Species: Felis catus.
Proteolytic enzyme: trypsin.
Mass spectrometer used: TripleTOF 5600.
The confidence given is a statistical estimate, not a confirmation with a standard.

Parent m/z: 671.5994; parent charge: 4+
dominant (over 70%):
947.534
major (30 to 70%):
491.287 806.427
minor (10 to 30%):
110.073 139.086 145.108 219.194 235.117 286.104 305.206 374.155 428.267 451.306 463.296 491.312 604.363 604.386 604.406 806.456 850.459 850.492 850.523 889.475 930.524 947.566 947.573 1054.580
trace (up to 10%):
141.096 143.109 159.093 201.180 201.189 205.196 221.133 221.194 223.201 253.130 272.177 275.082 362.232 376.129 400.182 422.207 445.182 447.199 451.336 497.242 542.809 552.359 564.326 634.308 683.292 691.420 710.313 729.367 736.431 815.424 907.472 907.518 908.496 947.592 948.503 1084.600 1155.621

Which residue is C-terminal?
That is lysine (K).

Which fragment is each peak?
947.534 -> y(6); 491.287 -> b(1); 806.427 -> b(4); 110.073 -> H immonium; 604.386 -> b(2); 889.475 -> b(5)-H2O; 850.492 -> y(5); 930.524 -> y(6)-NH3; 235.117 -> int(HP); 463.296 -> a(1); 376.129 -> int(TC(+57.02)N); 907.472 -> b(5); 1084.600 -> y(7); 445.182 -> int(C(+57.02)NVA); 1155.621 -> b(7); 815.424 -> y(12)²⁺; 691.420 -> b(3); 400.182 -> int(PSNT); 275.082 -> int(C(+57.02)N); 542.809 -> y(7)²⁺; 159.093 -> W immonium; 552.359 -> y(2)

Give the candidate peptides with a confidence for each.
(+304.21)-WLSDTFTC(+57.02)NVAHPPSNTK(+304.21)
Conf.: 99%